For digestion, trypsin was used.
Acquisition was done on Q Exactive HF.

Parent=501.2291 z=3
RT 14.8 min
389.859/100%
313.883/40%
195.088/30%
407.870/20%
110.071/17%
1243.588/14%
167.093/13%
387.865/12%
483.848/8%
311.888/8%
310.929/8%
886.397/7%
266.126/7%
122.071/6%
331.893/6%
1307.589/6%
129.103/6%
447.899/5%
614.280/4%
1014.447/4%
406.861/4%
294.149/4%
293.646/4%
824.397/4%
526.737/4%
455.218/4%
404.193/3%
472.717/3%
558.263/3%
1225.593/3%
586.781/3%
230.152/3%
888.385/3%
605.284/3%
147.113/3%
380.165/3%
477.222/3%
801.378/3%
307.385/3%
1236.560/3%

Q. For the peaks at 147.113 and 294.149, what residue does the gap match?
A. The spacing comes out at 147.036. That corresponds to methionine (M) with oxidation, residue mass 147.035.

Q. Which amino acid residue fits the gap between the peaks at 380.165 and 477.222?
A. Between the peaks lies a gap of 97.057, matching proline (P), for which the residue mass is 97.053.

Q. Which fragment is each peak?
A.
110.071: H immonium
129.103: y1-H2O
147.113: y1
167.093: a2
195.088: b2
230.152: y2-CH4SO
266.126: b3
294.149: y2
380.165: b5
477.222: b6
614.280: b7
801.378: y6
824.397: y7-CH4SO
888.385: y7
1236.560: y11
1243.588: y12-CH4SO
1307.589: y12

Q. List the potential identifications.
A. GHAGGPHSNQHQM[+15.9949]K
Conf.: 99%